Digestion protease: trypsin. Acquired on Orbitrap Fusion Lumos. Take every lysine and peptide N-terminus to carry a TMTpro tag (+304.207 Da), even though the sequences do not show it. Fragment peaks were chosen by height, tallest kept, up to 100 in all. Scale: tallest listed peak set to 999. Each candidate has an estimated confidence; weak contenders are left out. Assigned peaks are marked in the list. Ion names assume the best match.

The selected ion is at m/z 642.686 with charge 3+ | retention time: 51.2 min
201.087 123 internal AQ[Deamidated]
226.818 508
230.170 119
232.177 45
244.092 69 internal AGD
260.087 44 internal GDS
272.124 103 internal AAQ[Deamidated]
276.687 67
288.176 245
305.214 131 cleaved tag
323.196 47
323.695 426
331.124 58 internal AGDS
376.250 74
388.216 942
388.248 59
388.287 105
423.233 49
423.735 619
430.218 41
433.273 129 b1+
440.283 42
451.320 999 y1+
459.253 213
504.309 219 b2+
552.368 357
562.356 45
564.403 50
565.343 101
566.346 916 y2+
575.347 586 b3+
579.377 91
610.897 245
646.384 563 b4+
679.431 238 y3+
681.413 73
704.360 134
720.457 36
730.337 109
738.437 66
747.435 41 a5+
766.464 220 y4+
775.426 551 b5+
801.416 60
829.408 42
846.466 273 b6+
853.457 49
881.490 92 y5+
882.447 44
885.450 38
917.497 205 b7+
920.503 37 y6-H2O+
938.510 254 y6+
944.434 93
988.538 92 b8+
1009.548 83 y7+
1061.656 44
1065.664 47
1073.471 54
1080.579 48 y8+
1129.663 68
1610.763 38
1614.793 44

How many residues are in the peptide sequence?
Peptide length = 14 residues.

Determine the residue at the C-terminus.
Lysine (K)

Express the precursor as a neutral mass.
It comes to 1925.036 Da, via (m/z − 1.00728) × 3.

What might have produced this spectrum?
QAAAQ[Deamidated]AAAGDSLDK
Assignment confidence: confident
Competing matches: n/a

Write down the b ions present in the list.
b1, b2, b3, b4, b5, b6, b7 and b8.

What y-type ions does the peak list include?
y1, y2, y3, y4, y5, y6, y7 and y8.

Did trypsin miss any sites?
None were missed.

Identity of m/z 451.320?
m/z 451.320 is due to y1+, that is, the last residue (K), charge 1+.